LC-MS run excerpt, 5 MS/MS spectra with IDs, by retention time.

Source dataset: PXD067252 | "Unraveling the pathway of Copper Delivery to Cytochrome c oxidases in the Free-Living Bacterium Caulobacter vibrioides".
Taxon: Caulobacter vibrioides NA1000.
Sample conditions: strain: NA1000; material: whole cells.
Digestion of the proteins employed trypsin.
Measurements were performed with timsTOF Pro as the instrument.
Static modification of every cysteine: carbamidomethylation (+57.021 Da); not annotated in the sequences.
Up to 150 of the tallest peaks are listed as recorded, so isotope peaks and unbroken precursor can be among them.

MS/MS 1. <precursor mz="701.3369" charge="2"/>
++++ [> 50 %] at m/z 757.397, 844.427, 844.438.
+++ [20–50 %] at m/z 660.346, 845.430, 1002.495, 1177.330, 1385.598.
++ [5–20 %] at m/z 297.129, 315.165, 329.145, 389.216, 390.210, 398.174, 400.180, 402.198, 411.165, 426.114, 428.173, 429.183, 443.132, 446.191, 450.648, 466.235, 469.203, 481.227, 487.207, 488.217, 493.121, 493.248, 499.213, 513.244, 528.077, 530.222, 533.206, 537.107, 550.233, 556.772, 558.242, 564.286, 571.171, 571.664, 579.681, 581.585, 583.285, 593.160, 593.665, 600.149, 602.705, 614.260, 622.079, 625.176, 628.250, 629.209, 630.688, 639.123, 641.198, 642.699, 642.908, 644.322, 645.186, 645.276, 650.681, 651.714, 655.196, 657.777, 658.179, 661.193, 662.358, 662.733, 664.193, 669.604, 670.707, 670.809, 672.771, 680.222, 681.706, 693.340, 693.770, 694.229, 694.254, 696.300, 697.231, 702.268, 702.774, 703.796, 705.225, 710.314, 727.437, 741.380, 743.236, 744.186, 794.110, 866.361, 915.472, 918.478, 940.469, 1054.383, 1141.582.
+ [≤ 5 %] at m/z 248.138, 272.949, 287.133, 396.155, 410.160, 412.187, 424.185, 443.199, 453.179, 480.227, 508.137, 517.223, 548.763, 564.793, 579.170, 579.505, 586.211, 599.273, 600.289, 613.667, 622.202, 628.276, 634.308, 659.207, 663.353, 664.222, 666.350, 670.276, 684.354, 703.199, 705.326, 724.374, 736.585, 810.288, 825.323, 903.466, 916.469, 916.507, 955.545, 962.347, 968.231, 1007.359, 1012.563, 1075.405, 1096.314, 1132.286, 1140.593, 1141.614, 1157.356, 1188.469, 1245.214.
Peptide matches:
1) AEAQSASPPPSFGR, highly likely, 90%
Peak labels:
* 287.13 = AQS internal
* 329.15 = EAQ internal
* 400.18 = b4
* 466.24 = y4
* 469.20 = b5-H2O
* 487.21 = b5
* 493.25 = y10-NH3^2
* 556.77 = y11-H2O^2
* 558.24 = b6
* 583.29 = PPPSFG internal
* 628.25 = b7-NH3
* 645.28 = b7
* 660.35 = y6
* 757.40 = y7
* 844.43 = y8
* 845.43 = y8 M+1
* 915.47 = y9
* 916.47 = y9 M+1
* 1002.50 = y10

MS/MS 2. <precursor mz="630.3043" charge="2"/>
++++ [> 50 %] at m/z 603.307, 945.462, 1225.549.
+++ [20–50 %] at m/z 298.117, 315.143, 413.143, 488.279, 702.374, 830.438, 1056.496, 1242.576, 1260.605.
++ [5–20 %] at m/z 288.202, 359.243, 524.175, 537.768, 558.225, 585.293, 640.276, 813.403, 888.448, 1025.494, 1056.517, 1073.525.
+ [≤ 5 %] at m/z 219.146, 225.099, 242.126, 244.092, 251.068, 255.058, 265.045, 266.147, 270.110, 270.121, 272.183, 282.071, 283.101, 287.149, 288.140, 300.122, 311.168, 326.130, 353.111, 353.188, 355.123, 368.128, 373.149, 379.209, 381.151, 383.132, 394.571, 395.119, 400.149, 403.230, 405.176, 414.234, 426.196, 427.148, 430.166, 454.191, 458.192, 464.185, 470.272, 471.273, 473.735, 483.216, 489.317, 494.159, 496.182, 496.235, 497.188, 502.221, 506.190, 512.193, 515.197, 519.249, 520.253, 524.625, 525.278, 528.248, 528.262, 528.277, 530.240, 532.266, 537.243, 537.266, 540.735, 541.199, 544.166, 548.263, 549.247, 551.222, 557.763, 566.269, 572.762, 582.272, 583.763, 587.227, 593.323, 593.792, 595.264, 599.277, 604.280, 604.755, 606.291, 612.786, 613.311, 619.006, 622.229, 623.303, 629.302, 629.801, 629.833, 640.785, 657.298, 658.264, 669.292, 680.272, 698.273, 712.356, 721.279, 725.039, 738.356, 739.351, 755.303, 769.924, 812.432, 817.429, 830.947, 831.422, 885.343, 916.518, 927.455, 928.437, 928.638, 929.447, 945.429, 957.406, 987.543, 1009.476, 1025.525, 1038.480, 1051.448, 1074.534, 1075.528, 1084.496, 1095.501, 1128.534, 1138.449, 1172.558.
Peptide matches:
1) WQDQVDEALR, almost certain, 99%
Peak labels:
* 244.09 = QD internal
* 287.15 = a2
* 288.20 = y2
* 298.12 = b2-NH3
* 315.14 = b2
* 359.24 = y3
* 413.14 = b3-NH3
* 430.17 = b3
* 470.27 = y4-H2O
* 488.28 = y4
* 528.26 = y9-H2O^2
* 537.27 = y9^2
* 537.77 = y9^2 M+1
* 541.20 = b4-NH3
* 558.23 = b4
* 585.29 = y5-H2O
* 603.31 = y5
* 629.30 = a5
* 640.28 = b5-NH3
* 657.30 = b5
* 702.37 = y6
* 755.30 = b6-NH3
* 812.43 = y7-H2O
* 813.40 = y7-NH3
* 830.44 = y7
* 927.46 = y8-H2O
* 928.44 = y8-NH3
* 929.45 = y8-NH3 M+1
* 945.46 = y8
* 1056.50 = y9-NH3
* 1073.53 = y9
* 1074.53 = y9 M+1
* 1075.53 = y9 M+2

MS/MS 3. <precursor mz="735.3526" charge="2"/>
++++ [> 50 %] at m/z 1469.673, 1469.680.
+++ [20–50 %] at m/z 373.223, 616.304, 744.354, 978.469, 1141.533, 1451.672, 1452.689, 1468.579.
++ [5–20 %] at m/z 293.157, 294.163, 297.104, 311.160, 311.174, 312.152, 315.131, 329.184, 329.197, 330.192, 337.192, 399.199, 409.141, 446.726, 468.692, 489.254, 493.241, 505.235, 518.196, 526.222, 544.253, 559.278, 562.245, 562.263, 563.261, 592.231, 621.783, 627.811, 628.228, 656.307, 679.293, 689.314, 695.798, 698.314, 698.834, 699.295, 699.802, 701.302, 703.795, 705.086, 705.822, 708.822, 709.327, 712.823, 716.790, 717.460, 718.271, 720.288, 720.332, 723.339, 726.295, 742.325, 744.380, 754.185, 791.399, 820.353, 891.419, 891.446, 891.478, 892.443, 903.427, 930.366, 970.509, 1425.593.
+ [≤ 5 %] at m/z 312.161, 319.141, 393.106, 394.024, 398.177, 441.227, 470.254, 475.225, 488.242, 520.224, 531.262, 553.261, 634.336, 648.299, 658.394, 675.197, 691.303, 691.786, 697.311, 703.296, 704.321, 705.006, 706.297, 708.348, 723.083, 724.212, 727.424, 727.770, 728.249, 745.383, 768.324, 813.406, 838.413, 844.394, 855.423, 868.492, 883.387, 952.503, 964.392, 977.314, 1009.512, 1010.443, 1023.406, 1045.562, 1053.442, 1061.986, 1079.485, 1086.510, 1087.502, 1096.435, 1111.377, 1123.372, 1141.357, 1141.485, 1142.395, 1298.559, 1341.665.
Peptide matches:
1) QSIYSFQGADPTR, almost certain, 99%
Peak labels:
* 311.17 = b3-H2O
* 312.15 = b3-NH3
* 329.18 = b3
* 373.22 = y3
* 475.23 = b4-NH3
* 488.24 = y4
* 559.28 = y5
* 562.25 = b5-NH3
* 562.26 = y10-H2O^2
* 616.30 = y6
* 627.81 = y11^2
* 708.35 = b6-H2O
* 744.35 = y7
* 891.42 = y8
* 978.47 = y9
* 1079.49 = b10-H2O
* 1141.53 = y10
* 1341.67 = y12

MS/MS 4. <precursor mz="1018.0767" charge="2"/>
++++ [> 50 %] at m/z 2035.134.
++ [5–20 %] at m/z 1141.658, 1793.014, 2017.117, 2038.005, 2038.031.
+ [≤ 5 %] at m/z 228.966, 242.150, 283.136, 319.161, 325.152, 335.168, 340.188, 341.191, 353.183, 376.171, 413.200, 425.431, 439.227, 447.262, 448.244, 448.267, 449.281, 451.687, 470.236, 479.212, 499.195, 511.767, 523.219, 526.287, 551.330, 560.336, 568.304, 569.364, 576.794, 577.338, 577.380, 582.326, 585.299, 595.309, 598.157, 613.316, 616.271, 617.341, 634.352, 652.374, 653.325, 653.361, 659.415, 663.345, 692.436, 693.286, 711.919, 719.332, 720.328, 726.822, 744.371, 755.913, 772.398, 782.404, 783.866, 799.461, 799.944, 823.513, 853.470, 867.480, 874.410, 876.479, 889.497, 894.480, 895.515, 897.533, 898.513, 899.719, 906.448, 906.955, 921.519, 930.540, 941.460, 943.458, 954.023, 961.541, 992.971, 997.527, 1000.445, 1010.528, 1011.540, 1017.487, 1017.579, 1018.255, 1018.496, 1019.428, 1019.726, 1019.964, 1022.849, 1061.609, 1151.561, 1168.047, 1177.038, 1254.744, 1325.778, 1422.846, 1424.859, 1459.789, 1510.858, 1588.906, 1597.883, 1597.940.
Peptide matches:
1) LEPVSSPAIPNGTLVIKDGK, highly likely, 90%
Peak labels:
* 319.16 = y3
* 340.19 = b3
* 526.29 = b5
* 560.34 = y5
* 595.31 = b6-H2O
* 613.32 = b6
* 659.42 = y6
* 711.92 = y14^2
* 876.48 = b9-H2O
* 961.54 = y19^2
* 1141.66 = y11
* 1254.74 = y12
* 1325.78 = y13
* 1588.91 = b16
* 1793.01 = y18
* 2035.13 = prec

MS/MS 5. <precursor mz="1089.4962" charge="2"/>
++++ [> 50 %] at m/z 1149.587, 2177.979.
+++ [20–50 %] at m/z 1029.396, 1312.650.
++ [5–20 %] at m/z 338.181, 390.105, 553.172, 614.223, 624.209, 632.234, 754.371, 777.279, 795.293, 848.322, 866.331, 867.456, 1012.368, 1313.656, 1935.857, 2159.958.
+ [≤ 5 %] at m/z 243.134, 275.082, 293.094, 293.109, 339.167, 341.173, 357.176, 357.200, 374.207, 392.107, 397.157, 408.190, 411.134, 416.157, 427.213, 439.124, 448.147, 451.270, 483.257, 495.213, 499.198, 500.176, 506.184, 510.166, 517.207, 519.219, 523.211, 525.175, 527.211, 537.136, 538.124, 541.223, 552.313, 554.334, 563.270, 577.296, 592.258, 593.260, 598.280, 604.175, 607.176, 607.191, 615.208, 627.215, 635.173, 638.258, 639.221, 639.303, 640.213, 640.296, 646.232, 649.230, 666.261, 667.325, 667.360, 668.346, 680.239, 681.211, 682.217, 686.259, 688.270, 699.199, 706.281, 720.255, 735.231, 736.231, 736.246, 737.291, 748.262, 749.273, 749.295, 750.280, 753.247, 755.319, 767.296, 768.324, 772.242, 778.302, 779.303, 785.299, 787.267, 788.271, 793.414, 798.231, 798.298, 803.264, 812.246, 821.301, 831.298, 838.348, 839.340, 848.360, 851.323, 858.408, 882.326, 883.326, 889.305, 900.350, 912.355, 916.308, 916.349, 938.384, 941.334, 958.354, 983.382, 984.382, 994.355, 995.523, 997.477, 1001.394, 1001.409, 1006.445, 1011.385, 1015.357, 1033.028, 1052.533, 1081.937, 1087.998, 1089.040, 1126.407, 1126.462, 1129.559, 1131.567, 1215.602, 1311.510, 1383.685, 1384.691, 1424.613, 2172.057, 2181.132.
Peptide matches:
1) EINCDYAYPGQISDTLYR, almost certain, 99%
Peak labels:
* 243.13 = b2
* 275.08 = NC internal
* 338.18 = y2
* 339.17 = b3-H2O
* 357.18 = b3
* 390.11 = NCD internal
* 439.12 = CDY internal
* 451.27 = y3
* 483.26 = PGQIS internal
* 499.20 = b4-H2O
* 500.18 = b4-NH3
* 510.17 = CDYA internal
* 517.21 = b4
* 552.31 = y4
* 553.17 = NCDY internal
* 598.28 = PGQISD internal
* 614.22 = b5-H2O
* 615.21 = b5-NH3
* 632.23 = b5
* 754.37 = y6
* 767.30 = a6
* 777.28 = b6-H2O
* 795.29 = b6
* 848.32 = b7-H2O
* 866.33 = b7
* 867.46 = y7
* 995.52 = y8
* 1011.39 = b8-H2O
* 1012.37 = b8-NH3
* 1029.40 = b8
* 1052.53 = y9
* 1131.57 = y10-H2O
* 1149.59 = y10
* 1312.65 = y11
* 1313.66 = y11 M+1
* 1383.69 = y12
* 1384.69 = y12 M+1
* 1424.61 = b12
* 1935.86 = y16
* 2177.98 = prec